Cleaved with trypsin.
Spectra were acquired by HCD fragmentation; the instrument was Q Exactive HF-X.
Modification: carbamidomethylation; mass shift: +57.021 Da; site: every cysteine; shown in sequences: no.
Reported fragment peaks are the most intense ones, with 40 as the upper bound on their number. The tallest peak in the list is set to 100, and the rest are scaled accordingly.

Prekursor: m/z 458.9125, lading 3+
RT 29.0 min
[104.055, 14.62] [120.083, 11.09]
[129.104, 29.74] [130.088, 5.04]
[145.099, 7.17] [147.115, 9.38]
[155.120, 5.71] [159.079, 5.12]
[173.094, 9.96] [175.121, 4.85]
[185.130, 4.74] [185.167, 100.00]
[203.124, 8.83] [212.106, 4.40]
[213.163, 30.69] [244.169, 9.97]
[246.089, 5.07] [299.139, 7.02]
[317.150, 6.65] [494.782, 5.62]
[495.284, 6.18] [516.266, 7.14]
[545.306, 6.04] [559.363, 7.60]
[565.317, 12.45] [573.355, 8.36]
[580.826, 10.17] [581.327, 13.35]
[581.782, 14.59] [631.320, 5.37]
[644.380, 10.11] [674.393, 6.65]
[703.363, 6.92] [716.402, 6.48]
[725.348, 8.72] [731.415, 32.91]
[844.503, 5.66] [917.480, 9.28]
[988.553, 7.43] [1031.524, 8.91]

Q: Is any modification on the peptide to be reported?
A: No, none to report.

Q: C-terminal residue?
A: Lysine (K).

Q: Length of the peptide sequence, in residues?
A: Peptide length = 12 residues.

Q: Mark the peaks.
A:
147.115 → y1
559.363 → y5
674.393 → y6
917.480 → y8
1031.524 → y9
516.266 → y9^2+
581.782 → y10^2+
631.320 → y11^2+
213.163 → b2
129.104 → y1-H2O
130.088 → y1-NH3
185.167 → a2
104.055 → imm M

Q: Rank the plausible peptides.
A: IVMNDQDGNLKK, confident, 99%

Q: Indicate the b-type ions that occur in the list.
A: b2.

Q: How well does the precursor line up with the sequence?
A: Theoretical m/z 458.9064; mass error +13.3 ppm.